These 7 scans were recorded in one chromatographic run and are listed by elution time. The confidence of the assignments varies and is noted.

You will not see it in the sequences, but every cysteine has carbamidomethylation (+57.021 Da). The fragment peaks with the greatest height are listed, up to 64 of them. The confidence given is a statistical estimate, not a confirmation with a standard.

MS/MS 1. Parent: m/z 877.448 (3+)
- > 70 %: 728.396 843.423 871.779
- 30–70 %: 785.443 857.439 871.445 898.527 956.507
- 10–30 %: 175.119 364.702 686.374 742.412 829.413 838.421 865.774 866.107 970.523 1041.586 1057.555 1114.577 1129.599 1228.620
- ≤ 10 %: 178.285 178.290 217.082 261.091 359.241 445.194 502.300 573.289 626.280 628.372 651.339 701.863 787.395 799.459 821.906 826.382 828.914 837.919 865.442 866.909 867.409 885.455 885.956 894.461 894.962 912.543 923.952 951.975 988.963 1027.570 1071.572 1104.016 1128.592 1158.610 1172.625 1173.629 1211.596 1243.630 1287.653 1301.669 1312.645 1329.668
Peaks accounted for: 175.119 y1; 359.241 y3; 502.300 y4; 728.396 y6; 364.702 y6^2+; 843.423 y7; 956.507 y8; 1057.555 y9; 1114.577 y10; 1228.620 y11; 1329.668 y12; 866.909 y15^2+; 217.082 b2; 445.194 b4; 573.289 b5; 686.374 b6; 785.443 b7; 898.527 b8; 1041.586 b9; 1172.625 b10; 1301.669 b11; 651.339 b11^2+; 701.863 b12^2+; 787.395 b14^2+; 837.919 b15^2+; 894.461 b16^2+; 951.975 b17^2+; 1211.596 y11-17; 1312.645 y12-17; 828.914 b15-18^2+; 829.413 b15-17^2+; 885.455 b16-18^2+; 871.445 p-18^3+; 871.779 p-17^3+; 261.091 internal-ME; 867.409 y15^2+ isotope; 885.956 b16-18^2+ isotope; 894.962 b16^2+ isotope; 1173.629 b10 isotope
Interpretation: TDLDKLVIE(me)METNGTIDPEE(me)AIR (confidence 65%); or TDLDKLVIEME(me)TNGTIDPEE(me)AIR (confidence 20%)
Protein's organism: Escherichia coli | Neutral mass: 2629.322 Da

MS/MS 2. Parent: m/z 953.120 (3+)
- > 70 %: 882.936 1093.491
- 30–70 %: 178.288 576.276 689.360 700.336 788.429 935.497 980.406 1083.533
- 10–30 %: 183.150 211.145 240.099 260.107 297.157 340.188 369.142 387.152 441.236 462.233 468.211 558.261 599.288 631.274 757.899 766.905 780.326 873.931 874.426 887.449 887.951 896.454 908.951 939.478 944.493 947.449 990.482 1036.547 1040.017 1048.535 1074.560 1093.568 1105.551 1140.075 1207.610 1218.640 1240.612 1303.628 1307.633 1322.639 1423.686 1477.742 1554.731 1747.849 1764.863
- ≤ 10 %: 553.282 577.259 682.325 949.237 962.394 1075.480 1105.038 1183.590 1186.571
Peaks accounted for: 462.233 y4; 576.276 y5; 689.360 y6; 788.429 y7; 935.497 y8; 1036.547 y9; 1093.568 y10; 1207.610 y11; 1322.639 y12; 1423.686 y13; 1554.731 y14; 1764.863 y16; 882.936 y16^2+; 939.478 y17^2+; 1105.038 y20^2+; 1186.571 y21^2+; 387.152 b3; 780.326 b6; 980.406 b8; 1093.491 b9; 1303.628 b11; 558.261 y5-18; 1747.849 y16-17; 873.931 y16-18^2+; 874.426 y16-17^2+; 240.099 b2-18; 369.142 b3-18; 468.211 b4-18; 631.274 b5-18; 962.394 b8-18; 1075.480 b9-18; 947.449 p-17^3+; 183.150 internal-IP-28; 211.145 internal-IP
Interpretation: EQEVYMGE(me)IPLMTDNGTFVINGTER (confidence 85%)
Modified residues: methylation on E8 | Protein's organism: Escherichia coli | Neutral mass: 2856.338 Da | Order taken from the database: E1-E3, G7-E8, P10-L11, G22-R25

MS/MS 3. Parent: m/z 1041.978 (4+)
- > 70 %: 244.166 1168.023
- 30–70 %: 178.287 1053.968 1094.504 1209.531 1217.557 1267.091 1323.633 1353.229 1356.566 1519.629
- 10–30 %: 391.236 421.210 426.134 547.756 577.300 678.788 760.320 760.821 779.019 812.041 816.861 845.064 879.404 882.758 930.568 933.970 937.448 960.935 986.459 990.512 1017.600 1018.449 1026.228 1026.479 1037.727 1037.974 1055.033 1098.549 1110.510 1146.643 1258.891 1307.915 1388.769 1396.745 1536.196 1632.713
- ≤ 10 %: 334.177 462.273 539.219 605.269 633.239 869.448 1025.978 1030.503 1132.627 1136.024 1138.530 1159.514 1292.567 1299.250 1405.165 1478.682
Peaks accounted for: 244.166 y2; 391.236 y3; 462.273 y4; 577.300 y5; 1356.566 y11; 678.788 y11^2+; 1519.629 y12; 760.320 y12^2+; 1632.713 y13; 816.861 y13^2+; 1138.530 b10; 879.404 b15^2+; 960.935 b16^2+; 1018.449 b17^2+; 1053.968 b18^2+; 1168.023 b20^2+; 779.019 b20^3+; 1217.557 b21^2+; 812.041 b21^3+; 1267.091 b22^2+; 845.064 b22^3+; 1323.633 b23^2+; 882.758 b23^3+; 1405.165 b24^2+; 1258.891 b32^3+; 1307.915 b33^3+; 1159.514 b20-17^2+; 1025.978 p-64^4+; 1037.727 p-17^4+; 539.219 internal-M(ox)LYD; 760.821 y12^2+ isotope; 1026.228 p-64^4+ isotope; 1026.479 p-64^4+ 2nd isotope; 1037.974 p-17^4+ isotope
Interpretation: TYLNGDHVTHPDFM(ox)LYDALDVVLYMDPM(diox)CLDAFPK (confidence 25%); or TYLNGDHVTHPDFM(ox)LYDALDVVLYM(diox)DPMCLDAFPK (confidence 10%)
Neutral mass: 4163.883 Da

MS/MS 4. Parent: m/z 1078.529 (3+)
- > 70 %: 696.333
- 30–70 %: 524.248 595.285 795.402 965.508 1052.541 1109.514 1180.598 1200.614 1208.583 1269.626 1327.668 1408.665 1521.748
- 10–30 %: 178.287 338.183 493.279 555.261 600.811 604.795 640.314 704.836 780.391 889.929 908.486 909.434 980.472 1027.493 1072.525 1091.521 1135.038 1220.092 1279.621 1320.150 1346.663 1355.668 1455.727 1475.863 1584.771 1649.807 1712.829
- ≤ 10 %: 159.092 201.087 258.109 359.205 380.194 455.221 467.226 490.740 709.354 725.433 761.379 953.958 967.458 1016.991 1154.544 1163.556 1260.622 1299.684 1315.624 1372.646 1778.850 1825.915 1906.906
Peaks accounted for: 338.183 y2; 467.226 y3; 524.248 y4; 595.285 y5; 696.333 y6; 795.402 y7; 908.486 y8; 965.508 y9; 1052.541 y10; 1180.598 y11; 1327.668 y12; 1455.727 y13; 1584.771 y14; 1712.829 y15; 1825.915 y16; 380.194 b3; 493.279 b4; 709.354 b6; 780.391 b7; 909.434 b8; 455.221 b8^2+; 980.472 b9; 490.740 b9^2+; 1109.514 b10; 555.261 b10^2+; 1208.583 b11; 604.795 b11^2+; 1279.621 b12; 640.314 b12^2+; 1408.665 b13; 704.836 b13^2+; 1521.748 b14; 761.379 b14^2+; 1649.807 b15; 1778.850 b16; 889.929 b16^2+; 1906.906 b17; 953.958 b17^2+; 1027.493 b18^2+; 1091.521 b19^2+; 1135.038 b20^2+; 1163.556 b21^2+; 1220.092 b22^2+; 1269.626 b23^2+; 1320.150 b24^2+; 1355.668 b25^2+; 1154.544 b21-18^2+; 1260.622 b23-18^2+; 1346.663 b25-18^2+; 1072.525 p-18^3+; 201.087 internal-EA; 258.109 internal-QE
Interpretation: HEIISEAEAEVAEIQEQFQSGLVTAGERY (confidence 99%)
Modified residues: none | Protein's organism: Escherichia coli | Neutral mass: 3232.565 Da | Specificity: one end was not made by the enzyme | Order taken from the database: H1-I3, S5-E6, R28-Y29

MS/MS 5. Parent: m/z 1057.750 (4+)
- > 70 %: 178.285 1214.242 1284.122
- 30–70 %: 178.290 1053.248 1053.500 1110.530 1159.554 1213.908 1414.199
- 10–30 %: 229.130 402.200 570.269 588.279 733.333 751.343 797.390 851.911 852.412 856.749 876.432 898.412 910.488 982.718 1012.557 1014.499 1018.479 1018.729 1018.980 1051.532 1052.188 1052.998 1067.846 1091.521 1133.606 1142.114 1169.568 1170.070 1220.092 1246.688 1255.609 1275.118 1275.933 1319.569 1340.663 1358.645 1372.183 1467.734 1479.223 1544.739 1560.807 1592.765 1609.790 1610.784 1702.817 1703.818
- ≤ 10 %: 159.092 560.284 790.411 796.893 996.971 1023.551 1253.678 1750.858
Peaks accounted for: 790.411 y7; 1014.499 y9; 1750.858 y16; 1169.568 y21^2+; 1220.092 y22^2+; 1255.609 y23^2+; 1284.122 y24^2+; 1340.663 y25^2+; 1414.199 y26^2+; 1067.846 y29^3+; 1091.521 y30^3+; 1110.530 y31^3+; 1159.554 y32^3+; 1213.908 y33^3+; 1275.933 y34^3+; 1018.479 y37^4+; 402.200 b5; 588.279 b6; 751.343 b7; 898.412 b8; 1275.118 y24-18^2+; 570.269 b6-18; 733.333 b7-18; 560.284 a6; 1052.998 p-18^4+; 1053.248 p-17^4+; 159.092 imm(W); 1018.729 y37^4+ isotope; 1018.980 y37^4+ 2nd isotope; 1053.500 p-17^4+ isotope; 1170.070 y21^2+ isotope; 1214.242 y33^3+ isotope
Interpretation: GVSGTWYFGANMEFIGATMQQTVHAEQSAISHAWLSGEK isolated at M+1 (confidence 65%); or GVSGTWYFGAN(deam)MEFIGATMQQTVHAEQSAISHAWLSGEK (confidence 20%)
Protein's organism: Escherichia coli | Neutral mass: 4226.971 Da (M+1 peak)

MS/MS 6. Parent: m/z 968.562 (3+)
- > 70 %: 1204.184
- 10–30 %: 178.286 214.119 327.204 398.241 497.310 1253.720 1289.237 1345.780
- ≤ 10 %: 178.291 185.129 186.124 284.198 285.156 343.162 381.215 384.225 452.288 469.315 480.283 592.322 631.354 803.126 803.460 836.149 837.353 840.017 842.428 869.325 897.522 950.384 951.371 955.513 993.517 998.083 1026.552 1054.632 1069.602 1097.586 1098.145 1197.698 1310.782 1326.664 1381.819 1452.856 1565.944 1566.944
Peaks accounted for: 631.354 y6; 1069.602 y10; 1197.698 y11; 1310.782 y12; 1381.819 y13; 1452.856 y14; 1565.944 y15; 840.017 y16^2+; 998.083 y19^2+; 1054.632 y20^2+; 1098.145 y21^2+; 1204.184 y23^2+; 1253.720 y24^2+; 1289.237 y25^2+; 1345.780 y26^2+; 897.522 y26^3+; 214.119 b2; 327.204 b3; 398.241 b4; 497.310 b5; 1097.586 b11; 381.215 b4-17; 480.283 b5-17; 186.124 a2; 469.315 a5; 185.129 internal-IA; 284.198 internal-VIA; 1566.944 y15 isotope
Interpretation: NVIAVPDSLTSQLLAALKPLIDQGGLSR(me) (confidence 65%); or NVIAVPDSLTSQLLAALKPLID(me)QGGLSR (confidence 20%)
Protein's organism: Escherichia coli | Neutral mass: 2902.664 Da

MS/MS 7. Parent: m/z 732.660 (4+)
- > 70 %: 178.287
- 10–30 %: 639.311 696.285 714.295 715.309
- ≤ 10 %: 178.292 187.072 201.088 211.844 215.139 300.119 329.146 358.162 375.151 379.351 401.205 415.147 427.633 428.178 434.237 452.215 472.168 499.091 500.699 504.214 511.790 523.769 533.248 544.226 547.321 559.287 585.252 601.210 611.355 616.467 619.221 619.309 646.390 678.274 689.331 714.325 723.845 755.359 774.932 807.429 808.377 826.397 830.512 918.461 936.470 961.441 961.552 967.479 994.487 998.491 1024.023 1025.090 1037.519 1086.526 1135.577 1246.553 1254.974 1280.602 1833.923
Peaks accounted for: 434.237 y4; 547.321 y5; 646.390 y6; 830.512 y8; 961.552 y9; 511.790 b9^2+
Interpretation: ILLM(ox)HTPTVLTETVADTLMALVLSTAR isolated at M+1 (confidence 55%)
Neutral mass: 2926.611 Da (M+1 peak)

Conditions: The analysed material came from Escherichia coli. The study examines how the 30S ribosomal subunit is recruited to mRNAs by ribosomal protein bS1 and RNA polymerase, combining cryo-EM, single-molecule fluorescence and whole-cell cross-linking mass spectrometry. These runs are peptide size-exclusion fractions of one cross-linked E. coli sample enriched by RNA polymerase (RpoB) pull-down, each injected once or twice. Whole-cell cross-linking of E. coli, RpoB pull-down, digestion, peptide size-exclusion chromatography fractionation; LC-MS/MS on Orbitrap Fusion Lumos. Recorded for this sample: fraction: peptide SEC fraction 6. Enzymatic digestion was performed using trypsin. Instrument: Orbitrap Fusion Lumos, HCD.